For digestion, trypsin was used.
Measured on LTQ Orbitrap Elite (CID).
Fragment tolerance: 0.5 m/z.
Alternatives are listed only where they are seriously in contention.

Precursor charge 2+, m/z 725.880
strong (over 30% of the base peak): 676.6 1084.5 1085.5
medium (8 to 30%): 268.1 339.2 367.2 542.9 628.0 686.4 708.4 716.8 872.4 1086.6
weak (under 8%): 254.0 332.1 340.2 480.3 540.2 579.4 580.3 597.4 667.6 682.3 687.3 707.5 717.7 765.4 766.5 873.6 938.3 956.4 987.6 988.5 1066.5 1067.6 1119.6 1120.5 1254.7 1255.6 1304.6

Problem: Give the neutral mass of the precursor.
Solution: Result 1449.745 Da; calc: (m/z − 1.00728) × 2.

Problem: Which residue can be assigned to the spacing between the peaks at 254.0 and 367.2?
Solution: The two peaks differ by 113.2; this matches leucine or isoleucine (L/I), residue mass 113.1.

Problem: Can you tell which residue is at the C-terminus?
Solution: Lysine, written K.

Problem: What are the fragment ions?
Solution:
- y3, 332.1
- y6, 686.4
- y8, 872.4
- y9, 987.6
- y10, 1084.5
- y10^2, 542.9
- y12, 1254.7
- y12^2, 628.0
- y13^2, 676.6
- b3, 254.0
- b4, 367.2
- b6, 579.4
- b8, 765.4
- b11, 1119.6
- b13, 1304.6
- y10-H2O, 1066.5
- a4, 339.2
- parent-H2O^2, 716.8
- b6 13C, 580.3
- y6 13C, 687.3
- b8 13C, 766.5
- y8 13C, 873.6
- y10 13C, 1085.5
- b11 13C, 1120.5
- y12 13C, 1255.6

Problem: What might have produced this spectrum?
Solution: VPGLPDGEPQEGKK
Chance of being right: 0.99

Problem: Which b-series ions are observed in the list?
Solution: b3, b4, b6, b8, b11 and b13.

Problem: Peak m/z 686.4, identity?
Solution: The ion at m/z 686.4 is y6, corresponding to the last 6 residues (PQEGKK), charge 1+.

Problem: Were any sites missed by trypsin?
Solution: The peptide has 1, after K13.